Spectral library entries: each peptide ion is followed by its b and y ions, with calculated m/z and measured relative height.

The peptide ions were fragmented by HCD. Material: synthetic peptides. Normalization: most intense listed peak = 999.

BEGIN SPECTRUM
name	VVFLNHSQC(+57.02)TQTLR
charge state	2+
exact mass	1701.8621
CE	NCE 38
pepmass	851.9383
peak_mz | I(rel) | assignment
:--- | :--- | :---
1504.7325 | 60 | y12
1357.6641 | 170 | y11
1244.5801 | 370 | y10
1130.5371 | 440 | y9
993.4782 | 999 | y8
906.4462 | 410 | y7
778.3876 | 230 | y6
752.8699 | 30 | y12 2+
622.7936 | 30 | y10 2+
618.3569 | 110 | y5
565.7722 | 230 | y9 2+
517.3093 | 60 | y4
389.2507 | 60 | y3
346.2125 | 350 | b3
199.1441 | 719 | b2
175.1190 | 290 | y1
END SPECTRUM

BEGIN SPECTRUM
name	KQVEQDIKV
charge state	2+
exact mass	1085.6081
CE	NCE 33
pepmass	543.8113
peak_mz | I(rel) | assignment
:--- | :--- | :---
958.5204 | 214 | y8
841.4414 | 523 | b7
830.4618 | 309 | y7
731.3934 | 190 | y6
728.3574 | 999 | b6
613.3304 | 71 | b5
602.3508 | 71 | y5
485.2718 | 143 | b4
474.2922 | 71 | y4
359.2653 | 333 | y3
356.2292 | 167 | b3
257.1608 | 95 | b2
246.1812 | 714 | y2
118.0863 | 24 | y1
END SPECTRUM

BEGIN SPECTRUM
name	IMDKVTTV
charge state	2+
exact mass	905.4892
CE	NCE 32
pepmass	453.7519
peak_mz | I(rel) | assignment
:--- | :--- | :---
793.4124 | 759 | y7
789.4175 | 70 | b7
688.3698 | 120 | b6
662.3719 | 999 | y6
587.3221 | 170 | b5
488.2537 | 60 | b4
419.2500 | 50 | y4
360.1588 | 60 | b3
320.1816 | 70 | y3
245.1318 | 210 | b2
219.1339 | 380 | y2
118.0863 | 420 | y1
END SPECTRUM

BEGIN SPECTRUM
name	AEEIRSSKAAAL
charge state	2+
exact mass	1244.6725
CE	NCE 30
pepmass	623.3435
peak_mz | I(rel) | assignment
:--- | :--- | :---
1043.5480 | 190 | b10
972.5109 | 290 | b9
901.4738 | 380 | b8
773.3788 | 180 | b7
599.3148 | 150 | b5
557.7962 | 799 | b11 2+
523.3036 | 280 | y10 2+
522.2776 | 999 | b10 2+
486.7591 | 659 | b9 2+
458.7823 | 190 | y9 2+
451.2405 | 90 | b8 2+
345.2133 | 100 | y4
330.1296 | 230 | b3
274.1761 | 110 | y3
203.1390 | 310 | y2
201.0870 | 490 | b2
132.1019 | 130 | y1
END SPECTRUM

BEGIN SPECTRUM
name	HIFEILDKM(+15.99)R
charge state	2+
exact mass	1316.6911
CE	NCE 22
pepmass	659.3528
peak_mz | I(rel) | assignment
:--- | :--- | :---
1180.6394 | 80 | y9
1143.5867 | 20 | b9
1067.5554 | 949 | y8
996.5513 | 30 | b8
920.4870 | 110 | y7
868.4564 | 330 | b7
791.4444 | 90 | y6
753.4294 | 100 | b6
678.3604 | 140 | y5
640.3453 | 130 | b5
590.8234 | 200 | y9 2+
565.2762 | 70 | y4
534.2813 | 50 | y8 2+
527.2612 | 100 | b4
450.2493 | 450 | y3
398.2187 | 90 | b3
322.1544 | 40 | y2
251.1503 | 999 | b2
175.1190 | 50 | y1
END SPECTRUM

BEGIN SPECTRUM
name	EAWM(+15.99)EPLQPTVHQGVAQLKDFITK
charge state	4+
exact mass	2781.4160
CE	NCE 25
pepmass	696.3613
peak_mz | I(rel) | assignment
:--- | :--- | :---
1063.6146 | 10 | y9
1060.5968 | 80 | y19 2+
1012.0704 | 20 | y18 2+
1001.4397 | 10 | b8
955.5283 | 40 | y17 2+
891.4991 | 559 | y16 2+
873.3811 | 20 | b7
864.5189 | 10 | y7
861.4527 | 40 | y22 3+
842.9727 | 20 | y15 2+
799.4263 | 200 | y21 3+
792.4489 | 30 | y14 2+
760.2971 | 10 | b6
751.4349 | 40 | y6
750.4145 | 230 | y20 3+
742.9146 | 60 | y13 2+
707.4003 | 999 | y19 3+
675.0493 | 20 | y18 3+
674.3852 | 20 | y12 2+
663.2443 | 70 | b5
637.3547 | 40 | y17 3+
623.3399 | 20 | y5
610.3559 | 10 | y11 2+
594.6685 | 300 | y16 3+
534.2017 | 60 | b4
508.3130 | 30 | y4
495.6122 | 10 | y13 3+
387.1663 | 60 | b3
248.1605 | 30 | y2
201.0870 | 20 | b2
147.1128 | 20 | y1
END SPECTRUM